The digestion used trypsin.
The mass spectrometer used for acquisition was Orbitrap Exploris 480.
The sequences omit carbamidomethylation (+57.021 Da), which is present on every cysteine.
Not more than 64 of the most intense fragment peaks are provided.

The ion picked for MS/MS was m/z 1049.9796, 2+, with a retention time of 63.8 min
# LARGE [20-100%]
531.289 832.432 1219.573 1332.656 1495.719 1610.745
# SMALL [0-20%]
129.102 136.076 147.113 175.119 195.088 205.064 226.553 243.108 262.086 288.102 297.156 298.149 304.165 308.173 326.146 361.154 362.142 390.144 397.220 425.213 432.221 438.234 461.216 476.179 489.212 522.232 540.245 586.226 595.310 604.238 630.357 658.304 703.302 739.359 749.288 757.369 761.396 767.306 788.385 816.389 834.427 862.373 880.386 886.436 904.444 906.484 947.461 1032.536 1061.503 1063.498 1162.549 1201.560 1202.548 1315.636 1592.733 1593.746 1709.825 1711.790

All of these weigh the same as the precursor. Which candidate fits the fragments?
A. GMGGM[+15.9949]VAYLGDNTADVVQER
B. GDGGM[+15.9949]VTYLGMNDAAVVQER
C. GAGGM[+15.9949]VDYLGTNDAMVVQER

Which one? C, GAGGM[+15.9949]VDYLGTNDAMVVQER. b and y ions matched to peaks: 5 for A, 5 for B and 21 for C.

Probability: 99%
Peak annotations: {"175.119": "y1", "304.165": "y2", "432.221": "y3", "531.289": "y4", "630.357": "y5", "761.396": "y6", "832.432": "y7", "947.461": "y8", "1061.503": "y9", "1162.549": "y10", "1219.573": "y11", "1332.656": "y12", "1495.719": "y13", "1610.745": "y14", "1709.825": "y15", "243.108": "b4", "390.144": "b5", "489.212": "b6", "604.238": "b7", "767.306": "b8", "880.386": "b9", "1201.560": "y11-H2O", "1202.548": "y11-NH3", "1315.636": "y12-NH3", "739.359": "y13-H2O²⁺", "1592.733": "y14-H2O", "326.146": "b5-CH4SO", "425.213": "b6-CH4SO", "540.245": "b7-CH4SO", "586.226": "b7-H2O", "703.302": "b8-CH4SO", "749.288": "b8-H2O", "816.389": "b9-CH4SO", "862.373": "b9-H2O", "461.216": "a6", "205.064": "int(GM[+15.9949])", "262.086": "int(GGM[+15.9949])", "361.154": "int(GGM[+15.9949]V)", "136.076": "imm(Y)", "1593.746": "y14-H2O+i"}